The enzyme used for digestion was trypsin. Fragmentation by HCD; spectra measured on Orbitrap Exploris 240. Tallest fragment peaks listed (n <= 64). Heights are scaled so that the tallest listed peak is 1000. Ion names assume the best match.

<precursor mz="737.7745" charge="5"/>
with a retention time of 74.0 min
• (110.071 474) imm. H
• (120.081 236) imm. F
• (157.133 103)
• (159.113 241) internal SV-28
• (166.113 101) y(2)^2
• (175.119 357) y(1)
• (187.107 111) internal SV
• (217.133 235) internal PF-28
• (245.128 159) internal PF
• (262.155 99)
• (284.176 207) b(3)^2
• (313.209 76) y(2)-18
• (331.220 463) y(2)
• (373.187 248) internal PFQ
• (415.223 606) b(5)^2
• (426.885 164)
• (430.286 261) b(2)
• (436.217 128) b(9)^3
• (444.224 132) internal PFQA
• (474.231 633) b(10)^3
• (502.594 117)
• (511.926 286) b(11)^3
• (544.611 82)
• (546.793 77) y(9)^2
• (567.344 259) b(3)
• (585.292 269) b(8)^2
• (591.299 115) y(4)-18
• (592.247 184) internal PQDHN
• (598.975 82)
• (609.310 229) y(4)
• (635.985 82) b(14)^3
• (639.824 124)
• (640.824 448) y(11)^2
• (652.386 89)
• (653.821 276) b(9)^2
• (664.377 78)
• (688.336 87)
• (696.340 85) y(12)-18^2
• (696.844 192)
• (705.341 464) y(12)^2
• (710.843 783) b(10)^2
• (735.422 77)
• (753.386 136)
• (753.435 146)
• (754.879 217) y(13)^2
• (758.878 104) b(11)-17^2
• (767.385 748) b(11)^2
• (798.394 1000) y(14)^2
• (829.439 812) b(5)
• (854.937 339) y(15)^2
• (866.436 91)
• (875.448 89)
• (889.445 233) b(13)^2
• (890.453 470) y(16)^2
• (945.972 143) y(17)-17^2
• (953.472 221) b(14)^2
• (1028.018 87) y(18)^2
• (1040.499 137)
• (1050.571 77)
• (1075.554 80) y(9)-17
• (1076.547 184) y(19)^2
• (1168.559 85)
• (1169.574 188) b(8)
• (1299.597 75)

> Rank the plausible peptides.
(+229.16)-SLHFDPQDHNLPFQAISVEGMAIALDYDRR
Probability: 0.99

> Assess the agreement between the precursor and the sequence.
The calculated m/z equals 737.7744; accordingly, the error equals +0.1 ppm.